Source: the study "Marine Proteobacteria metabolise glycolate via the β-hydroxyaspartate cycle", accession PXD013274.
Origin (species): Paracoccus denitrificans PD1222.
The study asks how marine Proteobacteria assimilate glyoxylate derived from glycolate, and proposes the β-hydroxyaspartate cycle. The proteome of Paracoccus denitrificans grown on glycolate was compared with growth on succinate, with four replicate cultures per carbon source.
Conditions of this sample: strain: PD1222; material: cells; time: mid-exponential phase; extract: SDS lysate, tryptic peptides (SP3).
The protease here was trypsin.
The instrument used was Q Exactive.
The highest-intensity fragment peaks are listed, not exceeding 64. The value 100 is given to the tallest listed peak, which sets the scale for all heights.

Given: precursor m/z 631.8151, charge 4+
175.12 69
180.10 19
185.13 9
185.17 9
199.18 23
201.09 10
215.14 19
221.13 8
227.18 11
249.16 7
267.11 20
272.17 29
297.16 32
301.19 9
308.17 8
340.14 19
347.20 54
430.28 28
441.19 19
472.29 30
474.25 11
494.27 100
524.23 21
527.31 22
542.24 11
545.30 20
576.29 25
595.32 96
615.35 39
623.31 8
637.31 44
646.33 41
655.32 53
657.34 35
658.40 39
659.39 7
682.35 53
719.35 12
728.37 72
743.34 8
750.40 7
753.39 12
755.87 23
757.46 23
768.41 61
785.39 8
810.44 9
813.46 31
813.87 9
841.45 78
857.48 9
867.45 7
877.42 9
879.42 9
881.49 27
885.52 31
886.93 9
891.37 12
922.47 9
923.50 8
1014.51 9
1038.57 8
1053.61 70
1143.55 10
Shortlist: {"AMHTTLILYAEHEFNASTFTAR": "very high, 99%"}
Modifications: none
Error: +3.8 ppm
Intensity explained: 48%
Protein: Citrate synthase (Pden_1347, A1B1Q7)
Organism: Paracoccus denitrificans
Residues whose order the peaks leave open: A1-H3, Y9-H12, F14-N15, T20-A21
Fragment ions:
175.12 69 y1
180.10 19 ?
185.13 9 ?
185.17 9 ?
199.18 23 internal-LI-28
201.09 10 internal-AE
215.14 19 internal-TL
221.13 8 ?
227.18 11 internal-LI
249.16 7 ?
267.11 20 internal-EH
272.17 29 ?
297.16 32 ?
301.19 9 ?
308.17 8 ?
340.14 19 b3
347.20 54 y3
430.28 28 ?
441.19 19 b4
472.29 30 ?
474.25 11 ?
494.27 100 y4
524.23 21 b5-18
527.31 22 ?
542.24 11 b5
545.30 20 ?
576.29 25 ?
595.32 96 y5
615.35 39 ?
623.31 8 ?
637.31 44 b6-18
646.33 41 ?
655.32 53 b6
657.34 35 ?
658.40 39 ?
659.39 7 ?
682.35 53 y6
719.35 12 ?
728.37 72 ?
743.34 8 ?
750.40 7 b7-18
753.39 12 y7
755.87 23 b13^2+
757.46 23 ?
768.41 61 b7
785.39 8 ?
810.44 9 ?
813.46 31 ?
813.87 9 y14-17^2+
841.45 78 ?
857.48 9 ?
867.45 7 ?
877.42 9 b15-18^2+
879.42 9 ?
881.49 27 b8
885.52 31 ?
886.93 9 ?
891.37 12 ?
922.47 9 ?
923.50 8 ?
1014.51 9 y9
1038.57 8 ?
1053.61 70 ?
1143.55 10 y10
Likely interfering peptide: RGDSALGALPAQVLDGVVR, charge 3, m/z 632.02; its peaks: y4 430.28, y5 545.30, b8 728.37, y7 757.46, b9 841.45, y8 885.52, y10 1053.61